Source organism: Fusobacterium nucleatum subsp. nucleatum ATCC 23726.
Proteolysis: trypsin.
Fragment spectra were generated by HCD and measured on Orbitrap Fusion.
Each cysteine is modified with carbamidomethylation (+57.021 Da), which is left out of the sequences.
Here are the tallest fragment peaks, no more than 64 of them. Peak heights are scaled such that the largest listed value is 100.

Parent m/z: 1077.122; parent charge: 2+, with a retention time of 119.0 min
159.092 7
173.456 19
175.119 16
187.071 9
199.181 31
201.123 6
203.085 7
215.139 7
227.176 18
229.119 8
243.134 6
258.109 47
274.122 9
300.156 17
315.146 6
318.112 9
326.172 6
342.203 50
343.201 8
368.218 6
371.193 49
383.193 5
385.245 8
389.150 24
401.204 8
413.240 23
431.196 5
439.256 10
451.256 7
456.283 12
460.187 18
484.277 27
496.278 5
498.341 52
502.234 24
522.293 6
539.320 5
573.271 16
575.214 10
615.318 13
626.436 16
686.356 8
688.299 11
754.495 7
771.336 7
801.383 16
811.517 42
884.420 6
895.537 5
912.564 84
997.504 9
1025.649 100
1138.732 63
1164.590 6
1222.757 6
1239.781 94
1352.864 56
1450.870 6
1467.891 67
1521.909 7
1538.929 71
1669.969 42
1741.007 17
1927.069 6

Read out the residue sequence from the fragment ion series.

Since the precursor at m/z 1077.122 has charge 2+, its neutral mass is 2152.229 Da.

From the C-terminus, the y series, with water plus one proton (19.018) as its origin:
y1 175.119: +156.101 = R
y? 498.341: +323.222 = an unassigned stretch
y? 626.436: +128.095 = K
y? 754.495: +128.059 = Q
y? 811.517: +57.022 = G
y? 912.564: +101.047 = T
y? 1025.649: +113.085 = L/I
y? 1138.732: +113.083 = L/I
y? 1239.781: +101.049 = T
y? 1352.864: +113.083 = L/I
y? 1467.891: +115.027 = D
y? 1538.929: +71.038 = A
y? 1669.969: +131.040 = M
y? 1741.007: +71.038 = A
y? 1927.069: +186.062 = perhaps W, or A + D, or E + G (order unknown)
From the last y ion up to MH+: 226.17 = possibly L/I + L/I

Here is the b series, read from the N-terminus and starting from a proton (1.007):
b2 227.176: +226.169 = possibly L/I + L/I
b3 342.203: +115.027 = D
b4 413.240: +71.037 = A
b5 484.277: +71.037 = A
b6 615.318: +131.041 = M
b7 686.356: +71.038 = A
b8 801.383: +115.027 = D

Reading, N- to C-terminus: <gap 226.169>DAAMADLTLLTGQK<gap 323.222>R (unresolved stretches are given as masses). Read L as L or I.

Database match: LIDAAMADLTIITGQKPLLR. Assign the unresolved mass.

Gap 226.169 -> LI (226.168)
Gap 323.222 -> PLL (323.221)
Whole peptide: calculated 2152.229 Da, measured 2152.229.

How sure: secure, 99%
Fragment ions:
y1	175.119
internal DA	187.071
a2	199.181
internal ID-CO	201.123
internal AM	203.085
internal LT	215.139
b2	227.176
internal ID	229.119
internal DAA	258.109
internal AAM	274.122
internal IDA	300.156
internal MAD	318.112
b3	342.203
internal IDAA	371.193
a4	385.245
internal DAAM	389.150
internal ADLT	401.204
b4	413.240
internal MADL	431.196
a5	456.283
b5	484.277
y4	498.341
b6	615.318
y5	626.436
b7	686.356
y6	754.495
b8	801.383
y7	811.517
y8-NH3	895.537
y8	912.564
b10-H2O	997.504
y9	1025.649
y10	1138.732
y11-NH3	1222.757
y11	1239.781
y12	1352.864
y13-NH3	1450.870
y13	1467.891
y14-NH3	1521.909
y14	1538.929
y15	1669.969
y16	1741.007
y18	1927.069